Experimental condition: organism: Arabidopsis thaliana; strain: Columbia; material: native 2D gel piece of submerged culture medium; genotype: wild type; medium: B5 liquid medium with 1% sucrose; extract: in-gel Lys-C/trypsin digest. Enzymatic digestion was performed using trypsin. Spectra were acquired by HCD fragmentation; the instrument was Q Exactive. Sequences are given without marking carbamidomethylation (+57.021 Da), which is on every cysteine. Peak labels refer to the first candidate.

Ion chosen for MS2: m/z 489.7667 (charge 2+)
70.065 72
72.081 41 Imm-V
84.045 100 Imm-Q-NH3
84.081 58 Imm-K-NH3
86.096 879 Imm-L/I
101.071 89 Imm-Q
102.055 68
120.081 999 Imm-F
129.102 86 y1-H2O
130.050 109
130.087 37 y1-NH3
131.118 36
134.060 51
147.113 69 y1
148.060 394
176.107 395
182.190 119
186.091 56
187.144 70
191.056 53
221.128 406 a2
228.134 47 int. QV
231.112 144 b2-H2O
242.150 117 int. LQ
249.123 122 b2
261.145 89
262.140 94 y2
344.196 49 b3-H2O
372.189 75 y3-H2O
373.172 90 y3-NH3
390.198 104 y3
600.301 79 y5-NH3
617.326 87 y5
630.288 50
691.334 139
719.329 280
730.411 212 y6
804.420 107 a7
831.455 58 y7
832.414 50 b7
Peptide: FTLQVQDK
Assignment confidence: 0.99
Other possibilities: none in contention
PTMs: none
Matched intensity: 68%
Backbone bonds with an ion: 6 of 7